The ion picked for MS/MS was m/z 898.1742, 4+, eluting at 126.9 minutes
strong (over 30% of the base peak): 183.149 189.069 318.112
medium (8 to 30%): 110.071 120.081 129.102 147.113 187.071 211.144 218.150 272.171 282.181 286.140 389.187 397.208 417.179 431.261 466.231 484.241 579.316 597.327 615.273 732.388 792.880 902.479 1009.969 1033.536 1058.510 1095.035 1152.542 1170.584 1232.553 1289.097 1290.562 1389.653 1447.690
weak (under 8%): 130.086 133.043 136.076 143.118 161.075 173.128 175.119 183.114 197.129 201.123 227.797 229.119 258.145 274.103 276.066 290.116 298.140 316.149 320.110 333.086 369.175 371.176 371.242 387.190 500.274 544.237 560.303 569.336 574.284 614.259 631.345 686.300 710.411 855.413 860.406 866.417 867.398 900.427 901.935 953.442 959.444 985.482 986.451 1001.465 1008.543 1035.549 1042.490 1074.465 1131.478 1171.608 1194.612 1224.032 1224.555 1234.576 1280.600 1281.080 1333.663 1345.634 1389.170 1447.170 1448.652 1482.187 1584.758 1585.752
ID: MGEVPLADSILC[Carbamidomethyl]DGLTDAFHNYHMGITAENVAK (0.99)
Explained intensity: 73% | Bond coverage: 25 of 32 | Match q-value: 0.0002 | Organism: Mus musculus
Peak annotations: 110.071 -> immonium H, 120.081 -> immonium F, 129.102 -> y1-18, 130.086 -> y1-17, 133.043 -> immonium C(cam), 136.076 -> immonium Y, 147.113 -> y1, 161.075 -> a2, 183.149 -> internal-PL-28, 187.071 -> internal-GE, 189.069 -> b2, 197.129 -> internal-VP, 201.123 -> y2-17, 211.144 -> internal-PL, 218.150 -> y2, 229.119 -> internal-EV, 274.103 -> internal-ADS, 276.066 -> internal-C[Carbamidomethyl]D, 282.181 -> internal-PLA, 286.140 -> internal-GEV, 290.116 -> a3, 298.140 -> internal-DSI-18, 316.149 -> internal-DSI, 318.112 -> b3, 333.086 -> internal-C[Carbamidomethyl]DG, 387.190 -> internal-LADS, 389.187 -> a4, 397.208 -> internal-PLAD, 417.179 -> b4, 431.261 -> y4, 484.241 -> internal-PLADS, 560.303 -> y5, 597.327 -> internal-PLADSI, 631.345 -> y6, 732.388 -> y7, 792.880 -> y14(2+), 866.417 -> y15(2+), 900.427 -> b9, 901.935 -> y16(2+), 953.442 -> b26(3+), 959.444 -> y17(2+), 1001.465 -> y18-17(2+), 1009.969 -> y18(2+), 1033.536 -> y10, 1058.510 -> y29(3+), 1095.035 -> y20(2+), 1152.542 -> y21(2+), 1170.584 -> y11, 1224.032 -> y22-17(2+), 1232.553 -> y22(2+), 1280.600 -> y23-17(2+), 1289.097 -> y23(2+), 1333.663 -> y12, 1345.634 -> y24(2+), 1389.170 -> y25(2+), 1447.690 -> y13, 1482.187 -> y27(2+), 1584.758 -> y14, 1585.752 -> y14 M+1

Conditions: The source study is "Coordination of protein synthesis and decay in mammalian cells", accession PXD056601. Species sampled: Mus musculus. enzyme=trypsin. MS/MS on Orbitrap Exploris 480, fragmentation by HCD.